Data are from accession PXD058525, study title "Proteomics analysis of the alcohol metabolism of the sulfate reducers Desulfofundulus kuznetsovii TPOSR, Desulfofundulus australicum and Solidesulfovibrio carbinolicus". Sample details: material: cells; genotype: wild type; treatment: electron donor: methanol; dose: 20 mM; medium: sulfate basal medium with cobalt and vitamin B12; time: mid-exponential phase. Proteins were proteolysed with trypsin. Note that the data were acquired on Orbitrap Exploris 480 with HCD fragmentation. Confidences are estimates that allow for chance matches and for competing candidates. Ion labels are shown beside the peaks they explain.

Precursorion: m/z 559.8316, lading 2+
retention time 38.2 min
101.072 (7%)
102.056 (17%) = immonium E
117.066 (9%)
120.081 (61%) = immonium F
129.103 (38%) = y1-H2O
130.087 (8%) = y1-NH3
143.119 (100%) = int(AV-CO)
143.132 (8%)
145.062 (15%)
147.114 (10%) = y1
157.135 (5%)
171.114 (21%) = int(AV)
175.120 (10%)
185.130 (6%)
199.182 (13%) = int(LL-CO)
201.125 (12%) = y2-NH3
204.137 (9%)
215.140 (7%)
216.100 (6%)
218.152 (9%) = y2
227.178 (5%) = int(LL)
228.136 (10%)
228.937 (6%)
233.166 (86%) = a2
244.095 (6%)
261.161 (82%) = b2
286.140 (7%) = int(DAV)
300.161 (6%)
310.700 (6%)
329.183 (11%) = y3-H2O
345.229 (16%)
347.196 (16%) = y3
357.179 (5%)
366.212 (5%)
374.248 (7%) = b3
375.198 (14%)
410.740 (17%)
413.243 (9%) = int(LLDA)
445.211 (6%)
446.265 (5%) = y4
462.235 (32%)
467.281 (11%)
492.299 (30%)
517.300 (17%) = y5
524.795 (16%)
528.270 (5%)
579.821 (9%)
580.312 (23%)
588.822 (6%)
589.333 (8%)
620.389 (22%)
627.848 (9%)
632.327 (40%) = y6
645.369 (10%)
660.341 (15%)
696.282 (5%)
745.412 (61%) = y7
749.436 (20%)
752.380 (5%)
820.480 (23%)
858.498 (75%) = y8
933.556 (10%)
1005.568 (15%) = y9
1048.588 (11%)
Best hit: LFLLDAVEAK [99%]
PTMs: none
Calculated mass: 1117.6383 Da
Bonds covered: 9 of 9
Precursor neutral mass: 1117.649 Da
Residues whose order the peaks leave open: none